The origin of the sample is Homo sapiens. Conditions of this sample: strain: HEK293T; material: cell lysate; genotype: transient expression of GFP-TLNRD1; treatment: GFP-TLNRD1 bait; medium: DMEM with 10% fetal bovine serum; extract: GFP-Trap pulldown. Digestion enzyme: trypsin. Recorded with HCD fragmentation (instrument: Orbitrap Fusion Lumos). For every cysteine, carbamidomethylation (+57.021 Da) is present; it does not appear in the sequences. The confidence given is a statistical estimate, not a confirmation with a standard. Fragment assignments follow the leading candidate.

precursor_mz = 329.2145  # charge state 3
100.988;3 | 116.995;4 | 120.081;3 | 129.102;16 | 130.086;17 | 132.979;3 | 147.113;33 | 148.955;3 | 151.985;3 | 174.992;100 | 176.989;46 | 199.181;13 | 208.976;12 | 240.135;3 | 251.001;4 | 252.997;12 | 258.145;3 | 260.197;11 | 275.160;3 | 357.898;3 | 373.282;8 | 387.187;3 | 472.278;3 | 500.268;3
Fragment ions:
y1 147.113
y2 260.197
y3 373.282
b2 258.145
b3 387.187
b4 500.268
y1-H2O 129.102
y1-NH3 130.086
b2-H2O 240.135
a4 472.278
Top candidate: KEEILLIK
Estimated probability: 0.99
Other possibilities: none in contention
PTMs: none | Molecular formula: C46H84N10O13 | Precursor error: -0.3 ppm | Explained intensity: 32% | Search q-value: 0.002 | Protein match: Multifunctional protein CAD (CAD, P27708) | Taxon: Homo sapiens | Measured neutral mass: 984.622 Da